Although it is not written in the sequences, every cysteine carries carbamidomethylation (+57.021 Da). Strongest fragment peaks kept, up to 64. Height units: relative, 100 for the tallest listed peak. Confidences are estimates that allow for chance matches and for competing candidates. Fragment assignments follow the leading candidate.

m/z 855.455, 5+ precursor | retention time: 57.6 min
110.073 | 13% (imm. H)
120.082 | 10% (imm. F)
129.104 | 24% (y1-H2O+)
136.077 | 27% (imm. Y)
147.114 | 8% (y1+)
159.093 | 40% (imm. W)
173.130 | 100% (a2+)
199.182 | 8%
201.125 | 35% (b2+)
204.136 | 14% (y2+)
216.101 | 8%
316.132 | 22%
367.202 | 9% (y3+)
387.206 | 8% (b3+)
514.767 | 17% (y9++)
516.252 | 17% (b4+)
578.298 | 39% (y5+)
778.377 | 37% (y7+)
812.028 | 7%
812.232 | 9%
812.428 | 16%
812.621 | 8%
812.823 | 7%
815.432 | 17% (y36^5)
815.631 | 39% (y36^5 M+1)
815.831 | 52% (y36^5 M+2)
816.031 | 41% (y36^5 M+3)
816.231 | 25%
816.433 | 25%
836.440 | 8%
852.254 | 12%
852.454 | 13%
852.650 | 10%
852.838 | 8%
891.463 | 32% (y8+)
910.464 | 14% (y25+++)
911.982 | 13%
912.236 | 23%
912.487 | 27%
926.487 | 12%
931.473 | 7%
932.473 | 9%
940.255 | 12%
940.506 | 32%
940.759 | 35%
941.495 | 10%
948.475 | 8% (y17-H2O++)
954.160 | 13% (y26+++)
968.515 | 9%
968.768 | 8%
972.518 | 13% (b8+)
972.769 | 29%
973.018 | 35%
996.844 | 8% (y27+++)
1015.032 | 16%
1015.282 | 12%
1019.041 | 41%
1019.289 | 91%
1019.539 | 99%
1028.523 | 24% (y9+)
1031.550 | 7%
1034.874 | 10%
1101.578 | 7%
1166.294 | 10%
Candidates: {"TVWEISQKTVLKMAAERGAFIDQSQSLNIHIAEPNYGK": "90%"}
PTMs: none; Formula: C190H302N52O58S; Calculated mass: 4272.2001 Da; Explained intensity: 47%; Cleavages seen: 14 of 37; Observed mass: 4272.239 Da

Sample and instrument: The sample originates from Homo sapiens. Proteolytic enzyme: trypsin. Fragmented using HCD.